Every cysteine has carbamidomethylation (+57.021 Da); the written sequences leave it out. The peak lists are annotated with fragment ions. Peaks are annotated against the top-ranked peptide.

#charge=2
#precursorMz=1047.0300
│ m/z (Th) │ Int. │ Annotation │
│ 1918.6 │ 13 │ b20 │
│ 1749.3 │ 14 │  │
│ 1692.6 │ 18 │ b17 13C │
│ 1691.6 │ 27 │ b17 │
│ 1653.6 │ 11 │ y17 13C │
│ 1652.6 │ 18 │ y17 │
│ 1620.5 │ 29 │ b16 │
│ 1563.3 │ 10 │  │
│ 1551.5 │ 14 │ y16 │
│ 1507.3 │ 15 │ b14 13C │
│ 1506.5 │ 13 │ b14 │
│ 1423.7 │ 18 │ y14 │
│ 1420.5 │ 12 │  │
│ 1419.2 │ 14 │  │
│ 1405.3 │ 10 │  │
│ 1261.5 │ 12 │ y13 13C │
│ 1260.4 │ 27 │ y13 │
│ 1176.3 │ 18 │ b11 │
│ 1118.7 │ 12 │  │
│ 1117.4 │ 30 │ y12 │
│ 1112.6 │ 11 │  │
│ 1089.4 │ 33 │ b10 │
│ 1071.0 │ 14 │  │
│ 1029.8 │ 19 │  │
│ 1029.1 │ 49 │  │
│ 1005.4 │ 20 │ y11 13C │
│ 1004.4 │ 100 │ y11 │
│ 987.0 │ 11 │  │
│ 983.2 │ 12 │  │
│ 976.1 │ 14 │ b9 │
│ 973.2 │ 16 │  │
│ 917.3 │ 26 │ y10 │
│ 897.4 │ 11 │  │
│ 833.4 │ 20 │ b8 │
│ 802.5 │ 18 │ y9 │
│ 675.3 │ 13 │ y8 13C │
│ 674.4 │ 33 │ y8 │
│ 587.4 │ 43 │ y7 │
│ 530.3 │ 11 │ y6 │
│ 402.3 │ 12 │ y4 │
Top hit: DLLVTGAYE[Methyl]ISDQSGGAGGLR
Confidence: 90%
Formula: C89H145N25O33
Precursor error: +0.9 ppm
Backbone bonds with an ion: 14 of 20
From protein: Transmembrane emp24 domain-containing protein 10 (TMED10, P49755)
Position in protein: 51-71
Order not shown by the fragments: D1-V4, G6-A7, G18-L20

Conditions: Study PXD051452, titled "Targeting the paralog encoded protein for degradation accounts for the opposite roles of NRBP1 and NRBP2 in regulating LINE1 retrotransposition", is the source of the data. Organism: Homo sapiens. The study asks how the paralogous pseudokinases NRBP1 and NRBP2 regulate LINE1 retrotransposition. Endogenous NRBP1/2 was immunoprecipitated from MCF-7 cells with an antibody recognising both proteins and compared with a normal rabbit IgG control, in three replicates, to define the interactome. Sample details: strain: MCF-7; material: cells; extract: immunoprecipitate, in-gel trypsin digest. Protease used: trypsin. Fragment masses are of low resolution, good to about 0.5 m/z.